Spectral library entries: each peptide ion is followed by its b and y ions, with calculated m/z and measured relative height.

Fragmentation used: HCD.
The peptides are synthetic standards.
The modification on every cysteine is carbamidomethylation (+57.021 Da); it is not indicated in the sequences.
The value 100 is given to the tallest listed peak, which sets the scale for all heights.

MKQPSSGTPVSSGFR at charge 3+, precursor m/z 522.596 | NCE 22
[260.143, 4] [b2],
[277.140, 2] [y5^2],
[375.201, 100] [y7^2],
[379.209, 4] [y3],
[388.201, 5] [b3],
[409.197, 19] [b8^2],
[425.725, 3] [y8^2],
[457.724, 6] [b9^2],
[466.241, 8] [y4],
[485.254, 1] [b4],
[507.258, 8] [b10^2],
[550.774, 3] [b11^2],
[553.273, 40] [y5],
[572.286, 1] [b5],
[589.794, 5] [y12^2],
[652.341, 8] [y6],
[653.823, 1] [y13^2],
[659.318, 1] [b6],
[696.335, 1] [b14^2],
[716.340, 3] [b7],
[717.870, 3] [y14^2],
[749.394, 33] [y7],
[817.387, 25] [b8]

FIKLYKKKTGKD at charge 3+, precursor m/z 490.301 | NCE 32
[134.045, 20] [y1],
[261.160, 12] [b2],
[319.161, 4] [y3],
[338.703, 7] [y6^2],
[420.209, 8] [y4],
[484.282, 14] [y8^2],
[540.824, 22] [y9^2],
[548.304, 13] [y5],
[604.872, 100] [y10^2],
[661.414, 29] [y11^2],
[676.399, 11] [y6],
[804.494, 7] [y7],
[967.557, 7] [y8]

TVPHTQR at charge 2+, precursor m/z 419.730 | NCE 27
[175.119, 2] [y1],
[201.123, 9] [b2],
[271.146, 13] [y4^2],
[319.672, 100] [y5^2],
[404.225, 11] [y3],
[541.284, 7] [y4],
[638.337, 58] [y5]

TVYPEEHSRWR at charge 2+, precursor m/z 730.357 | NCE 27
[175.119, 31] [y1],
[201.123, 50] [b2],
[361.198, 13] [y2],
[364.187, 16] [b3],
[371.199, 25] [y5^2],
[435.720, 44] [y6^2],
[548.768, 100] [y8^2],
[630.299, 94] [y9^2],
[719.325, 13] [b6],
[741.390, 24] [y5],
[856.384, 11] [b7],
[870.433, 13] [y6],
[1096.528, 38] [y8],
[1099.517, 16] [b9],
[1285.596, 18] [b10]

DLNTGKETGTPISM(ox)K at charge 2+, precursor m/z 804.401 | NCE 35
[147.113, 34] [y1],
[229.118, 49] [b2],
[294.148, 43] [y2],
[343.161, 37] [b3],
[381.180, 100] [y3],
[444.209, 24] [b4],
[494.264, 6] [y4],
[501.230, 11] [b5],
[554.289, 5] [y10^2],
[557.772, 3] [b11^2],
[582.800, 8] [y11^2],
[591.317, 77] [y5],
[629.325, 5] [b6],
[633.324, 12] [y12^2],
[690.345, 15] [y13^2],
[692.365, 6] [y6],
[746.887, 7] [y14^2],
[749.386, 14] [y7],
[758.368, 21] [b7],
[850.434, 22] [y8],
[859.416, 10] [b8],
[979.477, 23] [y9],
[1017.485, 23] [b10],
[1107.571, 6] [y10],
[1164.593, 16] [y11],
[1227.622, 7] [b12],
[1265.641, 5] [y12],
[1314.654, 2] [b13],
[1379.683, 3] [y13]

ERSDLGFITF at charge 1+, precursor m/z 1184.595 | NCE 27
[286.151, 7] [b2],
[373.183, 10] [b3],
[488.210, 100] [b4],
[601.294, 18] [b5],
[658.315, 9] [b6],
[805.384, 8] [b7],
[918.468, 25] [b8],
[1019.516, 34] [b9],
[1055.552, 78] [y9]

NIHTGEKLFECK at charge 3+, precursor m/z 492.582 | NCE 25
[147.113, 1] [y1],
[228.134, 9] [b2],
[307.143, 10] [y2],
[348.673, 6] [y5^2],
[365.193, 5] [b3],
[390.704, 2] [b7^2],
[412.720, 3] [y6^2],
[436.186, 4] [y3],
[447.246, 7] [b8^2],
[466.241, 2] [b4],
[505.752, 4] [y8^2],
[556.276, 20] [y9^2],
[583.254, 18] [y4],
[585.301, 4] [b10^2],
[624.806, 100] [y10^2],
[652.305, 6] [b6],
[665.316, 2] [b11^2],
[681.348, 5] [y11^2],
[696.339, 9] [y5],
[780.400, 5] [b7],
[1010.498, 2] [y8]

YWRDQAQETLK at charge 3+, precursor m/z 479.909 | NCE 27
[147.113, 10] [y1],
[260.197, 5] [y2],
[311.143, 5] [b4^2],
[350.150, 3] [b2],
[361.245, 6] [y3],
[375.172, 3] [b5^2],
[410.690, 3] [b6^2],
[474.720, 2] [b7^2],
[490.287, 12] [y4],
[539.241, 2] [b8^2],
[544.788, 43] [y9^2],
[589.765, 1] [b9^2],
[618.346, 13] [y5],
[621.278, 5] [b4],
[637.828, 100] [y10^2],
[689.383, 8] [y6],
[749.337, 6] [b5],
[817.441, 2] [y7],
[820.374, 6] [b6],
[948.432, 2] [b7]

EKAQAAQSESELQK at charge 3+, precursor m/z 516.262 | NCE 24
[147.113, 11] [y1],
[258.145, 6] [b2],
[264.642, 3] [b5^2],
[275.171, 7] [y2],
[300.161, 8] [b6^2],
[302.669, 3] [y5^2],
[329.182, 4] [b3],
[364.190, 10] [b7^2],
[367.190, 2] [y6^2],
[388.255, 9] [y3],
[407.706, 4] [b8^2],
[410.706, 13] [y7^2],
[457.241, 4] [b4],
[472.228, 2] [b9^2],
[474.735, 12] [y8^2],
[510.254, 51] [y9^2],
[515.744, 2] [b10^2],
[517.298, 10] [y4],
[528.278, 13] [b5],
[545.772, 2] [y10^2],
[580.265, 2] [b11^2],
[599.315, 21] [b6],
[604.330, 67] [y5],
[636.807, 3] [b12^2],
[645.320, 2] [y12^2],
[709.368, 10] [y13^2],
[727.373, 11] [b7],
[733.373, 32] [y6],
[814.405, 4] [b8],
[820.405, 100] [y7],
[948.463, 20] [y8],
[1090.537, 1] [y10],
[1159.523, 1] [b11]

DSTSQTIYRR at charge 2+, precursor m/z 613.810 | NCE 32
[175.119, 22] [y1],
[203.066, 5] [b2],
[304.114, 2] [b3],
[354.711, 2] [y5^2],
[418.741, 2] [y6^2],
[462.257, 7] [y7^2],
[494.283, 3] [y3],
[512.780, 7] [y8^2],
[556.296, 100] [y9^2],
[607.367, 3] [y4],
[620.252, 2] [b6],
[708.415, 4] [y5],
[836.474, 3] [y6],
[923.506, 2] [y7],
[1052.501, 7] [b9]

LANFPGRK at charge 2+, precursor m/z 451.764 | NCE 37
[147.113, 2] [y1],
[185.128, 29] [b2],
[229.148, 3] [y4^2],
[299.171, 18] [b3],
[302.682, 5] [y5^2],
[359.703, 1] [y6^2],
[360.235, 5] [y3],
[395.222, 2] [y7^2],
[457.288, 100] [y4],
[604.357, 30] [y5],
[718.399, 47] [y6],
[789.437, 29] [y7]

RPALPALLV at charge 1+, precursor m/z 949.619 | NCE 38
[254.161, 44] [b2],
[325.198, 39] [b3],
[438.282, 39] [b4],
[512.344, 39] [y5],
[606.372, 25] [b6],
[719.456, 33] [b7],
[832.540, 100] [b8]

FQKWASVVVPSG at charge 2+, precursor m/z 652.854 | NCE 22
[260.124, 100] [y3],
[276.134, 2] [b2],
[359.193, 9] [y4],
[473.761, 4] [b8^2],
[523.295, 4] [b9^2],
[571.821, 2] [b10^2],
[644.361, 1] [y7],
[661.346, 2] [b5],
[847.446, 4] [b7],
[946.515, 8] [b8],
[1029.573, 1] [y10],
[1045.583, 45] [b9]

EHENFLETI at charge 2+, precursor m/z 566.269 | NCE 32
[132.102, 76] [y1],
[233.150, 100] [y2],
[267.109, 34] [b2],
[396.151, 16] [b3],
[510.194, 27] [b4],
[657.263, 86] [b5],
[770.347, 63] [b6],
[899.389, 51] [b7]